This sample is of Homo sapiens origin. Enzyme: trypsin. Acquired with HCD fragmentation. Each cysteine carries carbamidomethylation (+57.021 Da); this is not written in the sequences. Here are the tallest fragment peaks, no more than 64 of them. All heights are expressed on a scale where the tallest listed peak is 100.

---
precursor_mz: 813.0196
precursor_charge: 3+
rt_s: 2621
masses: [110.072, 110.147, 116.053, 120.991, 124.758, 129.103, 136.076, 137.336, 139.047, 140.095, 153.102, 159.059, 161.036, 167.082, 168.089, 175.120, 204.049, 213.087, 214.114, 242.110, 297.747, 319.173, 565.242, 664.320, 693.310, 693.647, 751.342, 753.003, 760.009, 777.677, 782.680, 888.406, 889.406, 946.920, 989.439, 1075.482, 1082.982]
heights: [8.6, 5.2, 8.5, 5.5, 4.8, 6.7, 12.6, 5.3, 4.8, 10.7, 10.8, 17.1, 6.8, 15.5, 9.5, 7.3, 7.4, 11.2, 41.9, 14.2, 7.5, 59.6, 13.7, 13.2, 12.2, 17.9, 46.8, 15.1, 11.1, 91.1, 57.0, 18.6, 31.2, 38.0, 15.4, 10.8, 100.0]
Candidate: (ac)-MVSGQDESSDKEITHSVMDSGR, fairly high
Mods: acetylation on the N-terminus; Elemental formula: C96H157N29O41S2; Calculated monoisotopic mass: 2436.0533 Da; Precursor mass error: -6.7 ppm; Intensity explained: 46%; Cleavages seen: 9 of 21; Source protein: Protein DDI1 homolog 1 (DDI1, Q8WTU0); Neutral mass: 2436.037 Da; Residues whose order the peaks leave open: M1-V2, G4-Q5, E7-T14, S16-V17, M18-D19, S20-G21
Peak assignments:
1082.98	y20++
319.17	y3
751.34	y7
946.92	y17++
889.41	y16++
888.41	y8
693.65	y19+++ 13C
565.24	y5
693.31	y19+++
110.07	immonium H
175.12	y1